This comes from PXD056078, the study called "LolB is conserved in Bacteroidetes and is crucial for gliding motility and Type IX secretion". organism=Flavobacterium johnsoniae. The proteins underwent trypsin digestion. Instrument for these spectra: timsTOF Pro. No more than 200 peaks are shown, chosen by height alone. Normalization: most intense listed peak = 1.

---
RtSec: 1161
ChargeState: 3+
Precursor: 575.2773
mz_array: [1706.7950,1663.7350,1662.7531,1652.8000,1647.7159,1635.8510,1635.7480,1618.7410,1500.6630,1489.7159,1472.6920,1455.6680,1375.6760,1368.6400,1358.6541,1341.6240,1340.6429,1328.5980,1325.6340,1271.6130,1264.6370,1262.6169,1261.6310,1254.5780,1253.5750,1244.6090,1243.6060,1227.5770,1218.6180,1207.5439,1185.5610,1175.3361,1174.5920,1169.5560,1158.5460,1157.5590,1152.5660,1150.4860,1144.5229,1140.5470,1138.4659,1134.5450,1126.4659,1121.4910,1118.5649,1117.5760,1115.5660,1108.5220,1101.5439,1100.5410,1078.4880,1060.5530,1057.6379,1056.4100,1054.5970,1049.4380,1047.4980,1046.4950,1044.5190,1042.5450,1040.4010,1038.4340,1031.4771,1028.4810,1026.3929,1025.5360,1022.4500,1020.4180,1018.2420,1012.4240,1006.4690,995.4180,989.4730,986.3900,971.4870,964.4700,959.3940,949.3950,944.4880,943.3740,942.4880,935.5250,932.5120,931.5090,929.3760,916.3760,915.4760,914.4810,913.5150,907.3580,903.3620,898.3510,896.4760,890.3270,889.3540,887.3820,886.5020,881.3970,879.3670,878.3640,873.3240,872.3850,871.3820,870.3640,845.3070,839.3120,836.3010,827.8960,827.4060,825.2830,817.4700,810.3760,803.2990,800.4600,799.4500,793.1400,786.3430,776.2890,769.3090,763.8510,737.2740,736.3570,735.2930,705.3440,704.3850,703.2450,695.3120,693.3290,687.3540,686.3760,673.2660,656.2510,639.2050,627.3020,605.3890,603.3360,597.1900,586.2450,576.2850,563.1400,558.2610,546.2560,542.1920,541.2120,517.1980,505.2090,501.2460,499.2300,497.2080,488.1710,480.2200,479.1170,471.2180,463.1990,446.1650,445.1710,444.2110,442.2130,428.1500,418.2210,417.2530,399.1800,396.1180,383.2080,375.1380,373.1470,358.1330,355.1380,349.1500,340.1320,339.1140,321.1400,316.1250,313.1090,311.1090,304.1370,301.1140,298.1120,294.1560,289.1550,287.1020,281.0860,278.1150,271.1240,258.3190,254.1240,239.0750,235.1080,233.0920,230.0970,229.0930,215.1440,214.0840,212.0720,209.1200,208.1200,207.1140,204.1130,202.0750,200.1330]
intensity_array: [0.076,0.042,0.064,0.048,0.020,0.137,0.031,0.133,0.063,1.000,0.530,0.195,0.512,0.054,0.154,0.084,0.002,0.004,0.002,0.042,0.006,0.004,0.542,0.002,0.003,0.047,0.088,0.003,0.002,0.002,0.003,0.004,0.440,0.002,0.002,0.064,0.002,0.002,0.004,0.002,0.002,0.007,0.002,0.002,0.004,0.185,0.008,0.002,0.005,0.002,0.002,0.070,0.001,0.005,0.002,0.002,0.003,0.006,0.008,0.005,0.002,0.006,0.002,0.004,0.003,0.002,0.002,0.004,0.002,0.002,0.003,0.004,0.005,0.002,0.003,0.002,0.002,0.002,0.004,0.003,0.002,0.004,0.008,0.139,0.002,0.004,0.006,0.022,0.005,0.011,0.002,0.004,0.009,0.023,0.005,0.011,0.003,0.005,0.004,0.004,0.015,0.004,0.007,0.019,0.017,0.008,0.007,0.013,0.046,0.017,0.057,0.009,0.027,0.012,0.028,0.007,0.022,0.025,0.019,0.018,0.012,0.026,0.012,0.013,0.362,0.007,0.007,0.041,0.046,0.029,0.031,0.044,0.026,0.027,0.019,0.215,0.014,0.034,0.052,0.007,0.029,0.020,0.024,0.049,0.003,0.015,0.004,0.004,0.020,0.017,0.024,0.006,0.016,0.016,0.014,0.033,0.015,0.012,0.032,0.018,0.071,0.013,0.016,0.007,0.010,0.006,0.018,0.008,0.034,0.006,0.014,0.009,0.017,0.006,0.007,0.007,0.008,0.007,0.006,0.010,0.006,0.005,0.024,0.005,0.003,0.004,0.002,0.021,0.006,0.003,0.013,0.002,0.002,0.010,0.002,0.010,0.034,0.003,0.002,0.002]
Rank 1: AYNNSGGENITWNRK (prob. 99%)
Monoisotopic mass: 1722.8074 Da; Mass error: +1.6 ppm; Explained intensity: 69%; Bonds covered: 12 of 14; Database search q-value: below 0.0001; Source protein: SusC-like TonB-dependent receptor (Fjoh_0403, A5FMY7); Residues: 458-472; Taxon: Flavobacterium johnsoniae; Measured neutral mass: 1722.810 Da; Stretches of unproven order: N13-K15
Assigned peaks: {"207.1140": "a2", "208.1200": "a2 isotope", "229.0930": "int NN", "230.0970": "int NN isotope", "235.1080": "b2", "278.1150": "int YN", "301.1140": "int GEN", "316.1250": "int NNS", "349.1500": "b3", "373.1470": "int NNSG", "417.2530": "y3", "446.1650": "b4-NH3", "463.1990": "b4", "603.3360": "y4", "686.3760": "y5-H2O", "687.3540": "y5-NH3", "704.3850": "y5", "736.3570": "y13-H2O++", "776.2890": "b8-NH3", "799.4500": "y6-H2O", "800.4600": "y6-H2O isotope", "817.4700": "y6", "889.3540": "b9-H2O", "890.3270": "b9-NH3", "907.3580": "b9", "914.4810": "y7-NH3", "931.5090": "y7", "932.5120": "y7 isotope", "1042.5450": "y8-H2O", "1060.5530": "y8", "1100.5410": "y9-NH3", "1117.5760": "y9", "1121.4910": "b11", "1157.5590": "y10-NH3", "1174.5920": "y10", "1243.6060": "y11-H2O", "1244.6090": "y11-H2O isotope", "1261.6310": "y11", "1358.6541": "y12-NH3", "1375.6760": "y12", "1472.6920": "y13-NH3", "1489.7159": "y13", "1635.7480": "y14-NH3", "1652.8000": "y14"}